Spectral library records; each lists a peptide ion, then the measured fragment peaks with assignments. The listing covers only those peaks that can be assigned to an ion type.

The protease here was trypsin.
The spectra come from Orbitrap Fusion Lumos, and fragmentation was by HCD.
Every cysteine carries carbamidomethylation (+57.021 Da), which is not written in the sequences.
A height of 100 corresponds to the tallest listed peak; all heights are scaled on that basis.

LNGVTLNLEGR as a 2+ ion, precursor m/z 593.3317
175.119  10% "y(1)"
200.139  7% "a(2)"
228.134  18% "b(2)"
232.139  8% "y(2)"
271.139  8% "int. NGV"
285.155  31% "b(3)"
361.181  8% "y(3)"
384.225  6% "b(4)"
474.266  7% "y(4)"
584.818  7% "p-NH3^2"
588.309  19% "y(5)"
701.392  31% "y(6)"
802.440  100% "y(7)"
901.507  9% "y(8)"
958.529  59% "y(9)"
1055.545  4% "y(10)-NH3"
Confidence: firm

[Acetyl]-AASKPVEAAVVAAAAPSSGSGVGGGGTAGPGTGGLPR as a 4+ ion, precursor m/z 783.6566
175.119  5% "y(1)"
197.128  25% "int. PV"
214.118  8% "int. AAA"
226.118  18% "int. AGP"
272.171  25% "y(2)"
285.154  7% "int. AAAA"
326.170  6% "int. PVE"
368.708  6% "y(8)-H2O^2"
377.714  12% "y(8)^2"
398.713  14% "b(8)^2"
406.225  5% "y(9)^2"
434.231  30% "b(9)^2"
483.765  85% "b(10)^2"
499.297  15% "y(5)"
533.300  91% "b(11)^2"
568.818  100% "b(12)^2"
600.346  8% "y(6)"
604.337  53% "b(13)^2"
639.855  23% "b(14)^2"
657.366  5% "y(7)"
754.419  47% "y(8)"
796.419  9% "b(8)"
811.439  75% "y(9)"
867.455  41% "b(9)"
882.478  41% "y(10)"
882.933  31% "y(22)-H2O^2"
891.939  66% "y(22)^2"
927.457  15% "y(23)^2"
966.523  46% "b(10)"
1040.549  11% "y(12)"
1065.591  6% "b(11)"
1066.594  7% "b(11) 13C"
1154.588  13% "y(14)"
1193.600  11% "y(15)-H2O"
1207.663  5% "b(13)"
1211.613  47% "y(15)"
1278.711  5% "b(14)"
1349.736  12% "b(15)"
1367.706  6% "y(17)"
1454.733  5% "y(18)"
1782.871  5% "y(22)"
Confidence: firm

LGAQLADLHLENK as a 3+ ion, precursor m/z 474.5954
129.102  48% "y(1)-H2O"
130.086  14% "y(1)-NH3"
143.118  23% "a(2)"
147.113  15% "y(1)"
153.102  10% "b(2)-H2O"
171.112  64% "b(2)"
214.155  13% "a(3)"
242.149  18% "b(3)"
257.124  32% "int. GAQ"
261.155  43% "y(2)"
300.153  12% "int. LAD"
320.673  15% "y(5)^2"
370.207  19% "b(4)"
372.187  11% "y(3)-H2O"
377.215  21% "y(6)^2"
390.197  19% "y(3)"
434.731  11% "y(7)^2"
437.212  11% "int. ADLH"
470.246  26% "y(8)^2"
503.281  35% "y(4)"
526.789  35% "y(9)^2"
581.812  26% "y(10)-H2O^2"
582.309  38% "y(10)-NH3^2"
626.340  9% "y(11)^2"
640.339  41% "y(5)"
654.848  37% "y(12)^2"
669.356  10% "b(7)"
753.420  27% "y(6)"
868.448  41% "y(7)"
939.484  100% "y(8)"
1052.567  52% "y(9)"
Confidence: firm

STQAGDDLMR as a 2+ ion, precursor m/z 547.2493
129.066  16% "int. AG"
171.076  27% "b(2)-H2O"
175.119  35% "y(1)"
189.087  26% "b(2)"
200.102  17% "int. QA"
299.135  14% "b(3)-H2O"
419.243  32% "y(3)"
444.205  38% "y(8)-H2O^2"
534.270  12% "y(4)"
706.318  96% "y(6)"
777.355  100% "y(7)"
888.394  23% "y(8)-NH3"
905.412  36% "y(8)"
Confidence: firm

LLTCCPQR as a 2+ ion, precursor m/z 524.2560
175.118  40% "y(1)"
199.180  43% "a(2)"
227.174  14% "b(2)"
400.229  13% "y(3)"
458.707  8% "y(7)-H2O^2"
560.260  19% "y(4)"
720.291  18% "y(5)"
821.337  100% "y(6)"
Confidence: firm